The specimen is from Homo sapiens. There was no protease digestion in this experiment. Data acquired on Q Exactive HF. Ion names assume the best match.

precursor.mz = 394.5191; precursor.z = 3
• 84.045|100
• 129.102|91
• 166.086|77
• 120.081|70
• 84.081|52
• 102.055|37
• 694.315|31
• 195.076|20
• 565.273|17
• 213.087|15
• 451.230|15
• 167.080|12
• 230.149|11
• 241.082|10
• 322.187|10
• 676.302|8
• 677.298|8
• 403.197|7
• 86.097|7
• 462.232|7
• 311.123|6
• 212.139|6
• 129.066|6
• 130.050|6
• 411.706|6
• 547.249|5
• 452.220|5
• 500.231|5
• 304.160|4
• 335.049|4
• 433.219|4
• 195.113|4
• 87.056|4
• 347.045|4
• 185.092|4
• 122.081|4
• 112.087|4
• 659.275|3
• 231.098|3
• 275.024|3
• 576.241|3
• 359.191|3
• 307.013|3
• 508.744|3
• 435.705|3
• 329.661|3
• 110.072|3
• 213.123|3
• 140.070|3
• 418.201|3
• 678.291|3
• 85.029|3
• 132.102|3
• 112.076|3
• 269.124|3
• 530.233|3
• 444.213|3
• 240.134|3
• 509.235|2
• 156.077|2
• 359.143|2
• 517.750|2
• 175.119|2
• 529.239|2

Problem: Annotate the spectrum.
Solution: immonium E-H2O 84.045, y1 166.086, immonium F 120.081, immonium K-NH3 84.081, a1 102.055, y5 694.315, y4 565.273, y3 451.230, int. TK 230.149, b2-H2O 241.082, y2 322.187, y5-H2O 676.302, y6-NH3^2 403.197, y7^2 462.232, int. TK-H2O 212.139, y6^2 411.706, y3-H2O 433.219, immonium N 87.056, immonium R-NH3 112.087, a2 231.098, int. ETK 359.191, y8-H2O^2 517.750, int. ENER 529.239

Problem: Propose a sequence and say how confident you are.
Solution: EETKENERF
Chance of being right: 99%

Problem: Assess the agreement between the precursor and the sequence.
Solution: Expected m/z 394.5193; deviation -0.5 ppm.

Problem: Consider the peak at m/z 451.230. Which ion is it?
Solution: Ion y3 is the peak at m/z 451.230: the last 3 residues (ERF), charge 1+.